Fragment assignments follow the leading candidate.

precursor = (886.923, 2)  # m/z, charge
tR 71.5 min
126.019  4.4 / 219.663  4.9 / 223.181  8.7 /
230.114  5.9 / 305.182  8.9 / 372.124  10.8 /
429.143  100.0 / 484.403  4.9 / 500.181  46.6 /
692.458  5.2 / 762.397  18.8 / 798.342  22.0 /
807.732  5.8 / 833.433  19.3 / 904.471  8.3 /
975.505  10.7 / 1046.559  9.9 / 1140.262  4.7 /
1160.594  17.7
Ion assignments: 305.182 (y3), 762.397 (y7), 833.433 (y8), 904.471 (y9), 975.505 (y10), 1046.559 (y11), 1160.594 (y12), 372.124 (b3), 429.143 (b4), 500.181 (b5), 798.342 (b8), 230.114 (internal-QT)
Suggested sequence: C[Pyro-carbamidomethyl]DLGALNAAAASELQTGK [0.70]
Measured neutral mass: 1771.831 Da

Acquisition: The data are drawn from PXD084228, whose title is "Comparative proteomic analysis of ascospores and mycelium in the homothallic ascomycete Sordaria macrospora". Sample organism: Sordaria macrospora. Sample details: genotype: wild type; medium: SWG medium. The digest was prepared with trypsin. For these measurements the instrument was Q Exactive HF and fragmentation was done by HCD.